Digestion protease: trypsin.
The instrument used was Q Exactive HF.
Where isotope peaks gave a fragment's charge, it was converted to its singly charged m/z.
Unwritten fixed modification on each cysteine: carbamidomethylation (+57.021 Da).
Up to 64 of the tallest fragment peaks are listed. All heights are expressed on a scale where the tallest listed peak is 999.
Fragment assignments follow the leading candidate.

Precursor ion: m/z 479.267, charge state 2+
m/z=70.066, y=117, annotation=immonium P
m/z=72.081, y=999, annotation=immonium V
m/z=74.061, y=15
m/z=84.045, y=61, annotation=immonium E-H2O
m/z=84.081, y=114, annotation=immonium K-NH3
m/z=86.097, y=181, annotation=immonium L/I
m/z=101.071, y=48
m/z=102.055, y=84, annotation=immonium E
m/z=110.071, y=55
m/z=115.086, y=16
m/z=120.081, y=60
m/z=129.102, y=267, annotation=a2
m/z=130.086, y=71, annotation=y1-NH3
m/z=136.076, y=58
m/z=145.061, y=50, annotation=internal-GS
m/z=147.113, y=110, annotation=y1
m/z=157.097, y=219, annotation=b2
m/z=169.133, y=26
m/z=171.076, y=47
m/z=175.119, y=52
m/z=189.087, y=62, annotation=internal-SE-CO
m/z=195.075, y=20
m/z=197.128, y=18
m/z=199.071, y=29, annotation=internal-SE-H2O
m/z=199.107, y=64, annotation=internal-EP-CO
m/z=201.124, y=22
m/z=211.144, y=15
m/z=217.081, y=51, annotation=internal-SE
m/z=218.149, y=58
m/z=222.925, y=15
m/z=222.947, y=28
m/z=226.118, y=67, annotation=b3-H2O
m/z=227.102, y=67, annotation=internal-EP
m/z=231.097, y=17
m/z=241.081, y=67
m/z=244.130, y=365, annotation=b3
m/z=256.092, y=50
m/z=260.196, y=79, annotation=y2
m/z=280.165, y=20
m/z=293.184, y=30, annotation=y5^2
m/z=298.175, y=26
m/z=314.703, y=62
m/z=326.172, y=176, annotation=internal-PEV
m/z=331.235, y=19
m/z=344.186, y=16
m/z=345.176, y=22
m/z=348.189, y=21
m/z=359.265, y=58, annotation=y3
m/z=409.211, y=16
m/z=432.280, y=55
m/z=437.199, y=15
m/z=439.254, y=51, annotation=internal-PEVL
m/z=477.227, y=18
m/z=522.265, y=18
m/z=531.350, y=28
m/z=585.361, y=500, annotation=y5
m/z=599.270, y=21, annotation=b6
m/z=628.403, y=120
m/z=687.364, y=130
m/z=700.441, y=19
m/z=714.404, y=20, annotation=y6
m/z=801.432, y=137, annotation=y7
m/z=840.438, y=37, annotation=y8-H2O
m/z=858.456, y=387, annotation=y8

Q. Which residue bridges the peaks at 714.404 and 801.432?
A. Peak-to-peak difference 87.028; matches serine (S), residue mass 87.032.

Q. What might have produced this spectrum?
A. VGSEPEVLK
Confidence: confident

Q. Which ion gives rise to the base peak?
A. The identity of the m/z 72.081 peak is immonium V: the immonium ion of valine.

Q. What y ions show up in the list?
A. y1, y2, y3, y5, y6, y7 and y8.

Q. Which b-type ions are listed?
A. b2, b3 and b6.